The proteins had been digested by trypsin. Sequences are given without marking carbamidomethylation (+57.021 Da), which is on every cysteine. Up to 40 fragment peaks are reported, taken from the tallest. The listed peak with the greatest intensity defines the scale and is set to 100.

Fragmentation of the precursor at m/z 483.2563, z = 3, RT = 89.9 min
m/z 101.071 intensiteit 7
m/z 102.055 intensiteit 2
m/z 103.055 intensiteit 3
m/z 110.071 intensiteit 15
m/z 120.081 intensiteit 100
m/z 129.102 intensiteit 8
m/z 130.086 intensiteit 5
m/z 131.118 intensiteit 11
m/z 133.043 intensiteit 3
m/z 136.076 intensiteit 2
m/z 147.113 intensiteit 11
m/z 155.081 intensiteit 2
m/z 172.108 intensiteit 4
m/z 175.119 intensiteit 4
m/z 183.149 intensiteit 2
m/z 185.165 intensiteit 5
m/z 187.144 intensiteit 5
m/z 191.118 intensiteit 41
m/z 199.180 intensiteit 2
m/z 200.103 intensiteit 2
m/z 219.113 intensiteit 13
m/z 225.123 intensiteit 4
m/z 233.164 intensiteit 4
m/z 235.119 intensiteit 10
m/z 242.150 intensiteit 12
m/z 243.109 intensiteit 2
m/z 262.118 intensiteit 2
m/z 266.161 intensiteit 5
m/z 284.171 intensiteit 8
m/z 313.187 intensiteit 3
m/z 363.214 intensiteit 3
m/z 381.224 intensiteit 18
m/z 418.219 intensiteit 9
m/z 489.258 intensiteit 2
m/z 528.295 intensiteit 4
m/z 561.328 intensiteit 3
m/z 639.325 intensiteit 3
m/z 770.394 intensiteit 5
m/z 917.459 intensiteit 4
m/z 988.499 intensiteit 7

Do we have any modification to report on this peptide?
Nope.

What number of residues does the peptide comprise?
It has 12 residues.

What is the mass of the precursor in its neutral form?
1446.747 Da, i.e. (m/z − 1.00728) × 3.

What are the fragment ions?
120.081: immonium F, 191.118: y3++, 381.224: y3, 110.071: immonium H, 219.113: b2, 242.150: int LQ, 147.113: y1, 235.119: int PH, 284.171: y2, 129.102: y1-H2O, 988.499: y8, 101.071: immonium Q, 130.086: y1-NH3, 770.394: y6, 266.161: y2-H2O, 917.459: y7, 528.295: y4, 172.108: int QA-CO, 363.214: y3-H2O, 313.187: int LQA, 639.325: y5-NH3, 200.103: int QA, 262.118: int FN, 243.109: int NQ

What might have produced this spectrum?
AFLQAFNQFPHK, probability 0.99

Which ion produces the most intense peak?
m/z 120.081 = immonium F; the immonium ion of phenylalanine.

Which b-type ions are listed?
b2.